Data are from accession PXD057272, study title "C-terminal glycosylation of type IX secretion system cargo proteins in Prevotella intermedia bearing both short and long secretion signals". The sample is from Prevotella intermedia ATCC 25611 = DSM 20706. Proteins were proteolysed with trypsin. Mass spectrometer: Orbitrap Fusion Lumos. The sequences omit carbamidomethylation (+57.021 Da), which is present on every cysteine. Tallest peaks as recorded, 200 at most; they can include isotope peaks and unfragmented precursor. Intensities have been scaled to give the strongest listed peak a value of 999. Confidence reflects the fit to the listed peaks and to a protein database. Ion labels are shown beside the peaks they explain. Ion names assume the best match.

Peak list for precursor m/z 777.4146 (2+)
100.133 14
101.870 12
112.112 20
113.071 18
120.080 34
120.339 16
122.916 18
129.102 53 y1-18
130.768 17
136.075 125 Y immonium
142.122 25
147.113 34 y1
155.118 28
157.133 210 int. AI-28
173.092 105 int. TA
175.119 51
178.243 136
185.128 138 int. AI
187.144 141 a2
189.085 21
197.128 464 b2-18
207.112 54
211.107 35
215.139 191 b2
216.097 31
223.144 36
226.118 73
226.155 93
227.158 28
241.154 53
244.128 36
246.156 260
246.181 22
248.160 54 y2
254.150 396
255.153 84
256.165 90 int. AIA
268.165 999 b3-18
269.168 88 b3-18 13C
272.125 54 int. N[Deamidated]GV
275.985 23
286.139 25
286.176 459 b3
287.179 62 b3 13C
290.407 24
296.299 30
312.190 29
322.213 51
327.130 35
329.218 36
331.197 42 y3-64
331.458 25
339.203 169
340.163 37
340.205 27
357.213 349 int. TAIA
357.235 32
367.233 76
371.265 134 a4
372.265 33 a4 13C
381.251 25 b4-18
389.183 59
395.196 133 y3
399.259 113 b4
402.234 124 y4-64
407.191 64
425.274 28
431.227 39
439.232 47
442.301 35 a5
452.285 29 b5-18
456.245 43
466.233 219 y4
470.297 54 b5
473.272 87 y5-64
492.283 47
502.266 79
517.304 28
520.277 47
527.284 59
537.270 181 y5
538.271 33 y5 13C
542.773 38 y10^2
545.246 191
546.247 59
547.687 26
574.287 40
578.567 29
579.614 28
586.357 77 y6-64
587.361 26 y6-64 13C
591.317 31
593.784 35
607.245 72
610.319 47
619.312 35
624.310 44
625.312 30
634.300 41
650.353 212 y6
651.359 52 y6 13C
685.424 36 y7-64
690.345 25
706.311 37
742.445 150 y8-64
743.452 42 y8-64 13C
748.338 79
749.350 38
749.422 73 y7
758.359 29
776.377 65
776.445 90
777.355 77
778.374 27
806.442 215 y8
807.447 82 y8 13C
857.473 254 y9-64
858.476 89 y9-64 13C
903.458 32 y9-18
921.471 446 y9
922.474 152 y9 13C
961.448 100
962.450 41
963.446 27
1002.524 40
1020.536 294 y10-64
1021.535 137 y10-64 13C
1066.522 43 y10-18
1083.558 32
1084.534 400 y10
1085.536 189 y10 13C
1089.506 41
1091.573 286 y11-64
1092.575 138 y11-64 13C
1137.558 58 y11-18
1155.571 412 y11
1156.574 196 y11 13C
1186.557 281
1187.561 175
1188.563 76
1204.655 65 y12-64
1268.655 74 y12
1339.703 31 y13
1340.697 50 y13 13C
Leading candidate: ITAIAYN[Deamidated]GVLAAM[Oxidation]TK [confident]
Calculated mass: 1552.8171 Da
Mass error: -1.6 ppm
Share of listed intensity explained: 66%
Backbone bonds with an ion: 13 of 14
Neutral mass: 1552.815 Da
Order taken from the database: I1-T2